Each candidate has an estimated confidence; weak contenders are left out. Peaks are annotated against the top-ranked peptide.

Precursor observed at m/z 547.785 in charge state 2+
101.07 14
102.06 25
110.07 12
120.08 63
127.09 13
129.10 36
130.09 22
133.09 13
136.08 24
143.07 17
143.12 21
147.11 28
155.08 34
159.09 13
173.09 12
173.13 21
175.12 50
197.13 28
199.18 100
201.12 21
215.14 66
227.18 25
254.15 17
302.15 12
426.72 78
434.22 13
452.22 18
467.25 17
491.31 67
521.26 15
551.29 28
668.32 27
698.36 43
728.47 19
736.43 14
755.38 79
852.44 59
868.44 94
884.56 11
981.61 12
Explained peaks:
175.12	y1
452.22	y3
551.29	y4
698.36	y5
755.38	y6
852.44	y7
426.72	y7^2+
102.06	a1
215.14	a2
127.09	int PG-CO
155.08	int PG
302.15	int PGF
120.08	immonium F
136.08	immonium Y
Proposed sequence: ELPGFVNYR
Estimated confidence: firm
Mods: none
Calculated mass: 1093.5556 Da
Source protein: Interferon-induced GTP-binding protein Mx1 (MX1, P20591)
Residues: 444-452

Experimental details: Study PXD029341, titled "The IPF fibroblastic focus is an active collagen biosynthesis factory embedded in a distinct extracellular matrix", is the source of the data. The sample is from Homo sapiens. Recorded for this sample: material: lung tissue, laser capture microdissected; clinical group: non-fibrotic control. Peptides were generated by digestion with trypsin. Fragmentation: HCD; instrument: Q Exactive HF.